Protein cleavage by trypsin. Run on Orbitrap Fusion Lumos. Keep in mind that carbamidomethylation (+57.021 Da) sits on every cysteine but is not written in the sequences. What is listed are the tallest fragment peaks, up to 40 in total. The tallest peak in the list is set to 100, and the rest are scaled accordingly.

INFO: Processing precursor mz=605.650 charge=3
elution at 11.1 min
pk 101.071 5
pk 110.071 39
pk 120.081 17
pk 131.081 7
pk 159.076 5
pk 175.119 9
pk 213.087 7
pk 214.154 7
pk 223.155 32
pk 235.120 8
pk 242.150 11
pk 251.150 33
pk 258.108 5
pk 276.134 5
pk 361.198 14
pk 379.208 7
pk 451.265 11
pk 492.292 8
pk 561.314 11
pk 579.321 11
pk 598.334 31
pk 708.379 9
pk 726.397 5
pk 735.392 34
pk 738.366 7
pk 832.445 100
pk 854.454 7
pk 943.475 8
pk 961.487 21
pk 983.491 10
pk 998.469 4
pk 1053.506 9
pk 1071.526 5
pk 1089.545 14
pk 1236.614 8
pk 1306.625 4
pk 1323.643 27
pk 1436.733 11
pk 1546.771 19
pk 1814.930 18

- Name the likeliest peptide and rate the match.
  #1 HLQLSFQEPHFYLR (99%)

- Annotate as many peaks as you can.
  y1 (175.119) | y3 (451.265) | y4 (598.334) | y5 (735.392) | y6 (832.445) | y7 (961.487) | y8 (1089.545) | y9 (1236.614) | y10 (1323.643) | y11 (1436.733) | b2 (251.150) | b3 (379.208) | b4 (492.292) | b5 (579.321) | b6 (726.397) | b7 (854.454) | b8 (983.491) | y7-H2O (943.475) | y8-H2O (1071.526) | y10-NH3 (1306.625) | y12-H2O (1546.771) | b3-H2O (361.198) | b5-H2O (561.314) | b6-H2O (708.379) | a2 (223.155) | p (1814.930) | int(LQ-CO) (214.154) | int(PH) (235.120) | int(LQ) (242.150) | int(QE) (258.108) | int(FQ) (276.134) | Q immonium (101.071) | H immonium (110.071) | F immonium (120.081)